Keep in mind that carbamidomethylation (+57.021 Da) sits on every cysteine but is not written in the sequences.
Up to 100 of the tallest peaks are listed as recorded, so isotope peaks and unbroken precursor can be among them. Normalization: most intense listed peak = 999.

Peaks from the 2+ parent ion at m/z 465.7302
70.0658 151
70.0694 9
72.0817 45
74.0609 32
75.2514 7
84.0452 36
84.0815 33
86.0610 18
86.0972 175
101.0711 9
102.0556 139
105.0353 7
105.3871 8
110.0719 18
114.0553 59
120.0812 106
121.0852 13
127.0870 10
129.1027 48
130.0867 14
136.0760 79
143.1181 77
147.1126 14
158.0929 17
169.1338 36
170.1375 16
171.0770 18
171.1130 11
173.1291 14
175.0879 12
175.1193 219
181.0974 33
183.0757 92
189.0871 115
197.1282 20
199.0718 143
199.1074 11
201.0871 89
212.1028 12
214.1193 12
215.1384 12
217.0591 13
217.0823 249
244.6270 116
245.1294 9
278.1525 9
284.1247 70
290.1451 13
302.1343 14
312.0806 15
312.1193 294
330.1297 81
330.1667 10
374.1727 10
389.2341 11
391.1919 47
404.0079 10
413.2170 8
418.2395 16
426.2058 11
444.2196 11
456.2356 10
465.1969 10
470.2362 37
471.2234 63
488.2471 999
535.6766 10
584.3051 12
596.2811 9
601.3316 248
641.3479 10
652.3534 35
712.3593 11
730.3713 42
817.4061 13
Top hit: (ac)-ASELPTDR, 99%
Molecular formula: C38H63N11O16; Calculated mass: 929.4454 Da; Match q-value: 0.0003; From protein: Guanylate kinase (BJF96_g5847, A0A2J8EIE5); Observed mass: 929.446 Da
Ions assigned: immonium P (70.0658), immonium T (74.0609), immonium E-H2O (84.0452), a1 (86.0610), immonium L/I (86.0972), immonium E (102.0556), b1 (114.0553), y1-NH3 (158.0929), int PT-CO (171.1130), y1 (175.1193), int PT-H2O (181.0974), b2-H2O (183.0757), int SE-CO (189.0871), int SE-H2O (199.0718), int PT (199.1074), b2 (201.0871), int SE (217.0823), y4^2 (244.6270), y4^2 iso1 (245.1294), y2 (290.1451), a3 (302.1343), b3-H2O (312.1193), b3 (330.1297), int SEL (330.1667), y3 (391.1919), y4-H2O (470.2362), y4-NH3 (471.2234), y4 (488.2471), y5-NH3 (584.3051), y5 (601.3316), y6-H2O (712.3593), y6 (730.3713), y7 (817.4061)

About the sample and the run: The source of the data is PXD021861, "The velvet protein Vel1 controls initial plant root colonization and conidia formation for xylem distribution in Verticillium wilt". Sample: Verticillium dahliae JR2. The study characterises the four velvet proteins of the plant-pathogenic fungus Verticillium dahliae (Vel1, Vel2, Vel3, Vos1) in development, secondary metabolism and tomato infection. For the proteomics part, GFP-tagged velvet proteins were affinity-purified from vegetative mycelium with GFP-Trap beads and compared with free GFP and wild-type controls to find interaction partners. Experimental condition: strain: JR2; material: mycelium; medium: potato dextrose medium; time: 72 h growth; extract: GFP-Trap affinity pull-down. Protein digestion was performed with trypsin. Tandem mass spectra were obtained on Q Exactive HF. Note that fragments of known charge are reported as if singly charged.